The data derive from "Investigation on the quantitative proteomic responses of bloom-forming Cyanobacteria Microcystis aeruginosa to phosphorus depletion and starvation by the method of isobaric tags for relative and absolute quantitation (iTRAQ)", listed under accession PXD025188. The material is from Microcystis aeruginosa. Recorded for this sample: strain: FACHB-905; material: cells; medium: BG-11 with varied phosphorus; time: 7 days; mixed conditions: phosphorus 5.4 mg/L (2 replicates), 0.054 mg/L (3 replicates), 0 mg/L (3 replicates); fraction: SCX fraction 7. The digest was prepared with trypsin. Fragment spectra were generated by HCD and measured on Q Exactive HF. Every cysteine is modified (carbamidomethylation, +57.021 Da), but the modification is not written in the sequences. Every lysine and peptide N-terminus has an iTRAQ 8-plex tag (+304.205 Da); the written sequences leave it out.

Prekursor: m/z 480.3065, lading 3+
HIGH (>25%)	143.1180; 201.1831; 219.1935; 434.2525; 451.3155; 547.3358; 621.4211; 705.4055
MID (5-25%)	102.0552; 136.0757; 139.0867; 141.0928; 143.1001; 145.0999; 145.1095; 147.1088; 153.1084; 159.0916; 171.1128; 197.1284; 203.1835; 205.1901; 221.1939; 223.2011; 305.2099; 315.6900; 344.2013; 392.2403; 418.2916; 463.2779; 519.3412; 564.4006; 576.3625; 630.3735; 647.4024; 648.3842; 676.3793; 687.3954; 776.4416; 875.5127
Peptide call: ELTGLGLK 99%
Elemental formula: C51[13C]14H115N15[15N]2O18; Calculated mass: 1437.9016 Da; Cleavages seen: 7 of 7; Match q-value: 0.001; Source protein: Large ribosomal subunit protein bL12 (rplL, B3DFA3); Position in protein: 84-91; Organism: Microcystis aeruginosa; Measured neutral mass: 1437.898 Da
Identified fragments:
ion	m/z
imm(E)	102.0552
internal-GL-28	143.1180
internal-GL	171.1128
intact tag	305.2099
b1	434.2525
y1	451.3155
a2	519.3412
b2	547.3358
y2	564.4006
y3	621.4211
b3-18	630.3735
b3	648.3842
b4-18	687.3954
b4	705.4055
b6	875.5127